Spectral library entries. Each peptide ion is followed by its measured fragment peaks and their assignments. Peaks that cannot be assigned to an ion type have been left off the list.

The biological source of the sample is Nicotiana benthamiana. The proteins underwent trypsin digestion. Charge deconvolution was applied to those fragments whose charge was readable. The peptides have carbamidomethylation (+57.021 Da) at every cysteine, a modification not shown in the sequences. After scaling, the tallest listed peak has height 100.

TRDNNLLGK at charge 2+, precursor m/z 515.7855
129.102/14 y1-H2O | 130.086/5 y1-NH3 | 147.113/11 y1 | 186.124/4 y2-H2O | 187.107/4 y2-NH3 |
204.134/20 y2 | 317.218/4 y3 | 601.266/6 b5 | 686.359/8 a6 | 714.353/13 b6 |
799.441/6 a7 | 827.436/13 b7 | 884.458/5 b8 | 1030.561/100 prec
Confidence: firm, 99%

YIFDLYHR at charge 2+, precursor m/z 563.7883
110.071/3 imm(H) | 120.081/16 imm(F) | 136.076/48 imm(Y) | 175.119/21 y1 | 249.160/59 a2 |
277.154/14 b2 | 312.178/3 y2 | 376.187/3 internal IFD | 475.241/9 y3 | 539.250/2 b4 |
588.325/21 y4 | 703.352/23 y5 | 833.395/3 y6-NH3 | 850.420/100 y6 | 963.505/13 y7
Confidence: firm, 99%

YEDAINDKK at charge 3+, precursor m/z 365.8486
102.055/9 imm(E) | 129.102/43 y1-H2O | 130.086/10 y1-NH3 | 136.076/100 imm(Y) | 147.113/25 y1 |
265.118/16 a2 | 275.208/15 y2 | 408.140/9 b3 | 504.281/12 y4 | 688.398/7 y6 |
803.425/11 y7 | 914.454/15 y8-H2O
Confidence: firm, 99%